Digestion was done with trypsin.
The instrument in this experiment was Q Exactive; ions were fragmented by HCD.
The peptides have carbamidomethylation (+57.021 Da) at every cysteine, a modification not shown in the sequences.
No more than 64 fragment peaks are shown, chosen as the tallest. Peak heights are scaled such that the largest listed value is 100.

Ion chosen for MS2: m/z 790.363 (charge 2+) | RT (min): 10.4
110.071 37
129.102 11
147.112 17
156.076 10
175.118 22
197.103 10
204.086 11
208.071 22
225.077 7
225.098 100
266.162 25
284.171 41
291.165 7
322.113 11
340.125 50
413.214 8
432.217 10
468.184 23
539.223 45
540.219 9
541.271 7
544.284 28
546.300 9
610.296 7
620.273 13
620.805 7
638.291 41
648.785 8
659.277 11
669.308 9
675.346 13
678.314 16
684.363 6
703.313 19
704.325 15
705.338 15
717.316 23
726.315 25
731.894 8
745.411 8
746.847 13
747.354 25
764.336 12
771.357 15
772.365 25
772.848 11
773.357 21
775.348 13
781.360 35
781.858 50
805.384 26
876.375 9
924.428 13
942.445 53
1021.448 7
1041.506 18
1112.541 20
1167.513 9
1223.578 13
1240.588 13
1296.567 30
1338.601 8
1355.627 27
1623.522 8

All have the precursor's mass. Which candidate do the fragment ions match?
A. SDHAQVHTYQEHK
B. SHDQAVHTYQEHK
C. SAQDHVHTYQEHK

B fits best. Counting the matched b and y ions gives 19 for A, 24 for B and 16 for C.

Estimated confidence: very high
Peak annotations: 147.112 -> y1 | 284.171 -> y2 | 413.214 -> y3 | 541.271 -> y4 | 704.325 -> y5 | 805.384 -> y6 | 942.445 -> y7 | 1041.506 -> y8 | 1112.541 -> y9 | 1240.588 -> y10 | 620.805 -> y10 2+ | 1355.627 -> y11 | 678.314 -> y11 2+ | 746.847 -> y12 2+ | 225.098 -> b2 | 340.125 -> b3 | 468.184 -> b4 | 539.223 -> b5 | 638.291 -> b6 | 775.348 -> b7 | 1167.513 -> b10 | 1296.567 -> b11 | 648.785 -> b11 2+ | 717.316 -> b12 2+ | 129.102 -> y1-H2O | 266.162 -> y2-H2O | 924.428 -> y7-H2O | 1223.578 -> y10-NH3 | 1338.601 -> y11-NH3 | 669.308 -> y11-H2O 2+ | 322.113 -> b3-H2O | 620.273 -> b6-H2O | 1021.448 -> b9-H2O | 197.103 -> a2 | 610.296 -> a6 | 747.354 -> a7 | 781.360 -> prec-H2O 2+ | 781.858 -> prec-NH3 2+ | 110.071 -> Imm-H